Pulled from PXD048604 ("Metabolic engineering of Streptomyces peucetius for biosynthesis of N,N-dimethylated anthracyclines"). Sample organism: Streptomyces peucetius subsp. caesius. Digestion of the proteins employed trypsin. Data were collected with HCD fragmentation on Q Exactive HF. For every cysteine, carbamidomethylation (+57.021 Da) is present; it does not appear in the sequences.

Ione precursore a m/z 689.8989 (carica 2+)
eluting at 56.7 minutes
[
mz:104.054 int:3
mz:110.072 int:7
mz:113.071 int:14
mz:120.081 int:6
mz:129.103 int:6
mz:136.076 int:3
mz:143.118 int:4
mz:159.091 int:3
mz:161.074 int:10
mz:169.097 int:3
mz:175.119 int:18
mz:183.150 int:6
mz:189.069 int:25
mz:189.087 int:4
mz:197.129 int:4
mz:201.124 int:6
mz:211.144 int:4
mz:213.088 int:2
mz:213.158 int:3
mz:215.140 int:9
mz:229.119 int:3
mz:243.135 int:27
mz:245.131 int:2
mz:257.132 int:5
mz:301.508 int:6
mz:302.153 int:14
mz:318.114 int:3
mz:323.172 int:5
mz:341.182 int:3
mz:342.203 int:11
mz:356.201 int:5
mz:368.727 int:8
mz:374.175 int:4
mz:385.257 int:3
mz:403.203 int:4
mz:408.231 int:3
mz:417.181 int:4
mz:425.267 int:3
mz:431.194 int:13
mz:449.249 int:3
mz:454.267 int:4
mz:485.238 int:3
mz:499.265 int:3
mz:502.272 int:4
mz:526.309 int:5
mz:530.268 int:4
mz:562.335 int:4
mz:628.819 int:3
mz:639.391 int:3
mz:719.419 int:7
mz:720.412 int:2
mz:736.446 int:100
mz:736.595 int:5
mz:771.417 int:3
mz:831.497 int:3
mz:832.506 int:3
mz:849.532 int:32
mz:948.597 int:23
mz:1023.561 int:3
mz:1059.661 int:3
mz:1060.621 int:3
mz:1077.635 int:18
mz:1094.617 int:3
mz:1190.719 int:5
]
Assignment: GMLEVLPLTHIR - 99%
Mods: none; Chemical formula: C62H107N17O16S; Calculated monoisotopic mass: 1377.7802 Da; Matched intensity: 78%; Cleavages seen: 9 of 11; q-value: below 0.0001; Protein's organism: Streptomyces peucetius; Observed mass: 1377.783 Da; Residues the ladder does not order: G1-M2, H10-I11
Ion assignments: y1 175.119; y3 425.267; y4 526.309; y5 639.391; y6 736.446; y6^2 368.727; y7 849.532; y8 948.597; y9 1077.635; y10 1190.719; b2 189.069; b3 302.153; b4 431.194; b5 530.268; y3-NH3 408.231; y6-NH3 719.419; y7-NH3 832.506; y9-NH3 1060.621; a2 161.074; a4 403.203; a5 502.272; internal-LP-CO 183.150; internal-LT-H2O 197.129; internal-EV-CO 201.124; internal-LP 211.144; internal-VL 213.158; internal-LT 215.140; internal-EV 229.119; internal-LE 243.135; internal-ML 245.131; internal-LEV 342.203; internal-MLE 374.175; internal-PLTH 449.249; internal-PLTHI 562.335; imm M 104.054; imm H 110.072